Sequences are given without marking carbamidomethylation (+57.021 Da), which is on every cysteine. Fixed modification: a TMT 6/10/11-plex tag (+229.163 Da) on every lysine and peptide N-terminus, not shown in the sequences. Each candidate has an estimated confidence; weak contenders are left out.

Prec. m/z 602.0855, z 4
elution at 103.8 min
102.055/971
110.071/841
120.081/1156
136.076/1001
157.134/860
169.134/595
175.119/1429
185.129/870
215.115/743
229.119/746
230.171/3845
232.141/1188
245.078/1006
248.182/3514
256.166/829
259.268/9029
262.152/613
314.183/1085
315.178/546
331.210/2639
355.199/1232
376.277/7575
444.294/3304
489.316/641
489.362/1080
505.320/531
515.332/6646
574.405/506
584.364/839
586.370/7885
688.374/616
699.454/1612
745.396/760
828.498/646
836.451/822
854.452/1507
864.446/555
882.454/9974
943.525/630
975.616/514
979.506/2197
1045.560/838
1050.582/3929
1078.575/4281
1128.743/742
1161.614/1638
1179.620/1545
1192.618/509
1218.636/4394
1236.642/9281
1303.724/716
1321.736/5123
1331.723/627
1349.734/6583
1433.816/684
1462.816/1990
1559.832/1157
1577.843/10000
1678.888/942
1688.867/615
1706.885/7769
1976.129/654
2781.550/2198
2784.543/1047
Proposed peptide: EISEGHPVTGILDELAAIVGR
Confidence: almost certain, 99%
Monoisotopic mass: 2404.3165 Da
Share of listed intensity explained: 75%
Bonds covered: 17 of 20
Neutral mass: 2404.313 Da
Residues the ladder does not order: E1-E4
Peak assignments: 102.06 -> imm(E), 110.07 -> imm(H), 157.13 -> internal LA-CO, 175.12 -> y1, 185.13 -> internal LA, 215.12 -> y2-NH3, 229.12 -> internal LD, 230.17 -> intact tag, 232.14 -> y2, 245.08 -> internal DE, 256.17 -> internal LAA, 314.18 -> y3-NH3, 331.21 -> y3, 355.20 -> internal PVTG, 444.29 -> y4, 515.33 -> y5, 586.37 -> y6, 688.37 -> b4, 699.45 -> y7, 745.40 -> b5, 828.50 -> y8, 864.45 -> b6-H2O, 882.45 -> b6, 943.53 -> y9, 979.51 -> b7, 1050.58 -> a8, 1078.58 -> b8, 1161.61 -> b9-H2O, 1179.62 -> b9, 1218.64 -> b10-H2O, 1236.64 -> b10, 1321.74 -> a11, 1331.72 -> b11-H2O, 1349.73 -> b11, 1462.82 -> b12, 1559.83 -> b13-H2O, 1577.84 -> b13, 1678.89 -> a14, 1688.87 -> b14-H2O, 1706.89 -> b14

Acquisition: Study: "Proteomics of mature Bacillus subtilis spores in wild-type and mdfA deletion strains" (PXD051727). Derived from Bacillus subtilis PY79. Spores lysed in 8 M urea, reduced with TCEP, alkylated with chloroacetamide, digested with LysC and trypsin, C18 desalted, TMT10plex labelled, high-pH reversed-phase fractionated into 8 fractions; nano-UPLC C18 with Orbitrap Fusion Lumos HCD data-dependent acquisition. The sample: strain: PY79; material: mature spores; extract: high pH reversed-phase peptide fraction; fraction: 5. The protease here was trypsin.